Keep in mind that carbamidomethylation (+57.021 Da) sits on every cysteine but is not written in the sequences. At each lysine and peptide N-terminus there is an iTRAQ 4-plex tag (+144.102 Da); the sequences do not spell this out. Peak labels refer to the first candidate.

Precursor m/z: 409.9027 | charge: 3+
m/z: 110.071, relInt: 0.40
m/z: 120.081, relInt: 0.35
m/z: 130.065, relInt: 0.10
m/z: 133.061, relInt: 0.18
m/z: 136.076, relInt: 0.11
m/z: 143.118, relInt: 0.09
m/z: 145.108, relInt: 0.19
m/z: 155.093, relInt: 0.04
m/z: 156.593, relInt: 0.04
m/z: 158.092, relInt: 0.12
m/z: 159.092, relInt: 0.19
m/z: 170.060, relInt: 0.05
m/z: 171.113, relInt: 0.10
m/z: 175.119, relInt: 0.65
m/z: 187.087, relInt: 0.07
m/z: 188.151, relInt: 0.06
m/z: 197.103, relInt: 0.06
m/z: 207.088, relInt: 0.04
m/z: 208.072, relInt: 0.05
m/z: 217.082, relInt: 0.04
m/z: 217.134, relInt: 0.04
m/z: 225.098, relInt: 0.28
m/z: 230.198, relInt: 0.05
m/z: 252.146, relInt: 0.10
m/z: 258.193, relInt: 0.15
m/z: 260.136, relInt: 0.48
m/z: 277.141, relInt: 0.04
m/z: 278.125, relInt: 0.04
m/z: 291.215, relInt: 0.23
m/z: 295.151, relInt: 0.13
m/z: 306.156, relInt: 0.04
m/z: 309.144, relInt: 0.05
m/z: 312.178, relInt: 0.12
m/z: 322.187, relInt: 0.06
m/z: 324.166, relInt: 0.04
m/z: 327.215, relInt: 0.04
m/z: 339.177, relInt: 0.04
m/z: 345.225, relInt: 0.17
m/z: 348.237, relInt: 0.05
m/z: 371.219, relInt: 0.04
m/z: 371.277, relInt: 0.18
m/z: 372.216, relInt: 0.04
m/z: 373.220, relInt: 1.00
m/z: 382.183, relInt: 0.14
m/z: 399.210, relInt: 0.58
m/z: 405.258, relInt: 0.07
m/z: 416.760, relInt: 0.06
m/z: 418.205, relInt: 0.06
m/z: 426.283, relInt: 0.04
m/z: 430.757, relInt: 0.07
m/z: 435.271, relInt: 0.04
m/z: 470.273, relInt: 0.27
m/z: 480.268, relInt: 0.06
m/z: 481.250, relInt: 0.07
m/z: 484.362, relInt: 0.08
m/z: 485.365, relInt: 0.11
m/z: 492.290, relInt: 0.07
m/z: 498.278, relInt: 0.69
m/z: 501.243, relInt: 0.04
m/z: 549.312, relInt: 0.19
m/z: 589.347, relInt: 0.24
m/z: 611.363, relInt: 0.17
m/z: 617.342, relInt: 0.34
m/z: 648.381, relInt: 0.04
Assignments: 373.220 is b(2), 498.278 is y(4), 175.119 is y(1), 399.210 is y(3), 260.136 is b(1), 110.071 is imm H, 120.081 is imm F, 617.342 is b(4), 225.098 is int(SH), 470.273 is b(3), 589.347 is a(4), 145.108 is intact tag, 345.225 is a(2), 611.363 is y(5), 382.183 is y(3)-NH3, 295.151 is y(2)-NH3, 312.178 is y(2), 158.092 is y(1)-NH3, 481.250 is y(4)-NH3, 480.268 is y(4)-H2O, 197.103 is int(SH-CO), 324.166 is int(VSH), 207.088 is int(SH-H2O), 306.156 is int(VSH-H2O), 156.593 is y(2)++
Leading candidate: DLPFIVSHR
Match probability: 99%
Molecular formula: C54[13C]3H90N15[15N]O14
Bonds covered: 8 of 8
Taxon: Mus musculus
Measured neutral mass: 1226.686 Da
Stretches of unproven order: none

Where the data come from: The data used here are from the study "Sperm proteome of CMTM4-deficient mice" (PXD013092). The material is from Mus musculus. Cmtm4 knockout mice made by CRISPR-Cas9 show male infertility. Sperm proteins from pooled knockout and wild-type mice were compared by iTRAQ-labelled quantitative proteomics. Experimental condition: material: sperm; itraq mix: Cmtm4 knockout and wild type. The digestion used trypsin. Which instrument? Q Exactive.